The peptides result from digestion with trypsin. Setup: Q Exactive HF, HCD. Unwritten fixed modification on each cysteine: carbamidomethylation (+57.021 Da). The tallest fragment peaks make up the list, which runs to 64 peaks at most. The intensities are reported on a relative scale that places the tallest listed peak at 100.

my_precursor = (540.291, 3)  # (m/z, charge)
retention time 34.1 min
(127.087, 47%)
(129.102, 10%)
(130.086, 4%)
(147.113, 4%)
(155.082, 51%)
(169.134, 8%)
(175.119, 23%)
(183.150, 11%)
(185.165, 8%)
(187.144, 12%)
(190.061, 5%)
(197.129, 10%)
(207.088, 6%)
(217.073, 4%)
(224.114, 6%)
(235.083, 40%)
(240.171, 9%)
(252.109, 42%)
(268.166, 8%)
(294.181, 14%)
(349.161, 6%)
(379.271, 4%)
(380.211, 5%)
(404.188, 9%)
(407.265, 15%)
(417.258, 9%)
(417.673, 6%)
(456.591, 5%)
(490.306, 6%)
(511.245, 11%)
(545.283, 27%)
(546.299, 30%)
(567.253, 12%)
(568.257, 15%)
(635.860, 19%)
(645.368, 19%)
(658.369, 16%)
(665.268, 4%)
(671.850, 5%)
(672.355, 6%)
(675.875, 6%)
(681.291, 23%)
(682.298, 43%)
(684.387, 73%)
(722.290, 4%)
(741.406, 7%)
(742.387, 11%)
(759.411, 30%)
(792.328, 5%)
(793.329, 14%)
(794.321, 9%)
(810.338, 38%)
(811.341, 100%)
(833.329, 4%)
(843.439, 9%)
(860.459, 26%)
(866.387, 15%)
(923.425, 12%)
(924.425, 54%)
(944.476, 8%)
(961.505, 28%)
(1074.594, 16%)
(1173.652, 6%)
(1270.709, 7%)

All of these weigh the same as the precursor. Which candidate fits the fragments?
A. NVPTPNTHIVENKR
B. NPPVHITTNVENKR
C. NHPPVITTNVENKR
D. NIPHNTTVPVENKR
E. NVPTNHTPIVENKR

The answer is C.

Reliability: 0.99
Assignments:
175.119 → y1
417.258 → y3
546.299 → y4
645.368 → y5
961.505 → y8
1074.594 → y9
1173.652 → y10
1270.709 → y11
635.860 → y11++
684.387 → y12++
456.591 → y12+++
252.109 → b2
349.161 → b3
545.283 → b5
658.369 → b6
759.411 → b7
380.211 → b7++
860.459 → b8
944.476 → y8-NH3
675.875 → y12-NH3++
235.083 → b2-NH3
741.406 → b7-H2O
742.387 → b7-NH3
843.439 → b8-NH3
224.114 → a2
169.134 → internal-PV-CO
197.129 → internal-PV
294.181 → internal-PPV
407.265 → internal-PPVI
Apparently also in the isolation window: GPIENYNDR/2 at m/z 539.25, with b2 155.082, b3 268.166, y3 404.188, y4 567.253, y5 681.291, y6 810.338, y7 923.425